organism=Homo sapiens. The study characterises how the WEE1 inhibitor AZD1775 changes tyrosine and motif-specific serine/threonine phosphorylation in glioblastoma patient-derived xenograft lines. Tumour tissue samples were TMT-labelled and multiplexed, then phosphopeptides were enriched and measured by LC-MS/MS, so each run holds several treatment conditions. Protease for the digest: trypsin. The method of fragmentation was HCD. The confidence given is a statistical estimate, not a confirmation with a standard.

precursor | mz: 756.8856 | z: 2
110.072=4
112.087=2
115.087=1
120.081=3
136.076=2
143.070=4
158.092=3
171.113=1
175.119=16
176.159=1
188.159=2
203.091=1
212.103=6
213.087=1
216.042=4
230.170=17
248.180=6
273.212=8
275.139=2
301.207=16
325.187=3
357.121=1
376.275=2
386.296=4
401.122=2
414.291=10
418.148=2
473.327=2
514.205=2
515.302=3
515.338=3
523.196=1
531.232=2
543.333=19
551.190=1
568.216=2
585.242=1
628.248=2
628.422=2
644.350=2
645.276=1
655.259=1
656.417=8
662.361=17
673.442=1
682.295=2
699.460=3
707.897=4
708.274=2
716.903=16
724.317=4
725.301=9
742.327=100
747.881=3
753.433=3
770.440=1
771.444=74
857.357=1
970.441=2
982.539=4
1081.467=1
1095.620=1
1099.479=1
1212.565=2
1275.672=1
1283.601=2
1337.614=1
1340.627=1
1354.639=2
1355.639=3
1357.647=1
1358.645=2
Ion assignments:
y1 +R: 175.119
y2 +Y[+79.9663]: 418.148
y3 +L: 531.232
y4 +N: 645.276
y5 +P: 742.327
y6 +D: 857.357
y7 +L: 970.441
y8 +E: 1099.479
y9 +L: 1212.565
b1 +[+229.1629]-A: 301.207
b2 +L: 414.291
b3 +E: 543.333
b4 +L: 656.417
b5 +D: 771.444
b7 +PN: 982.539
b8 +L: 1095.620
y1-NH3: 158.092
y2-NH3: 401.122
y3-NH3: 514.205
y4-NH3: 628.248
y5-NH3: 725.301
y8-H2O: 1081.467
b5-H2O: 753.433
a1: 273.212
a2: 386.296
a3: 515.338
a4: 628.422
parent-H3PO4 2+: 707.897
parent-H2O 2+: 747.881
int(PN): 212.103
int(DP): 213.087
int(PNL): 325.187
int(LY[+79.9663]): 357.121
int(PNLY[+79.9663]): 568.216
immonium R-NH3: 112.087
immonium Y: 136.076
immonium Y(ph): 216.042
whole tag: 230.170
Proposed peptides:
#1 [+229.1629]-ALELDPNLY[+79.9663]R (confidence 0.99)
Modifications: a TMT 6/10/11-plex tag on the N-terminus and phosphorylation on Y9
Explained intensity: 78%
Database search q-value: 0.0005
Neutral mass: 1511.757 Da
Order taken from the database: none